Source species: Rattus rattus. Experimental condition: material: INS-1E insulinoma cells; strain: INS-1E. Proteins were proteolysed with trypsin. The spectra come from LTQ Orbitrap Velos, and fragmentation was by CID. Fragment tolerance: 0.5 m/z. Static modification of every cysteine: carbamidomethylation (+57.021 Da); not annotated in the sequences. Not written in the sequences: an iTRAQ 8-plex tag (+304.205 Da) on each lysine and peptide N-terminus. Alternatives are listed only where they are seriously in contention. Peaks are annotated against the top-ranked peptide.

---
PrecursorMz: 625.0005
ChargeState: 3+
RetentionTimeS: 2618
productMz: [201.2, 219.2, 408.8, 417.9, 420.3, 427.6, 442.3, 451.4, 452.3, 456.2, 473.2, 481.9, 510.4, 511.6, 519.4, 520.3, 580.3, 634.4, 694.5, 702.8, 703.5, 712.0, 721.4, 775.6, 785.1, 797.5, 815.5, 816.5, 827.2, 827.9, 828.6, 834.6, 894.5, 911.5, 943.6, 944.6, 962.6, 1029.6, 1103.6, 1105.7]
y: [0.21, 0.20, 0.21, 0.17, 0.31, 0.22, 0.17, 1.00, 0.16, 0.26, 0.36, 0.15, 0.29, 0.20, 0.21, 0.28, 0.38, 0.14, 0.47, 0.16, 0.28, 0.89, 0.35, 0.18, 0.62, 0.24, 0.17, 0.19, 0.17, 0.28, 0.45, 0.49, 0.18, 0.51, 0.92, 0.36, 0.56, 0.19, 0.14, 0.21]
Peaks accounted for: b5-18^2 (408.8); b5^2 (417.9); y1 (451.4); y1 13C (452.3); y5^2 (456.2); b6^2 (481.9); b7^2 (510.4); b2 (519.4); y6^2 (520.3); y2 (580.3); b3 (634.4); y3 (694.5); b10-18^2 (702.8); b10^2 (712.0); b4 (721.4); b5-18 (816.5); b5 (834.6); y5-17 (894.5); y5 (911.5); b6 (962.6)
Peptide candidates:
#1 TLDSLQGCNEK | very strong, 99%
PTMs: only the fixed ones; Formula: C64[13C]14H133N21[15N]2O27S; Theoretical neutral mass: 1871.9872 Da; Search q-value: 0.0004; Precursor neutral mass: 1871.980 Da; Stretches of unproven order: T1-L2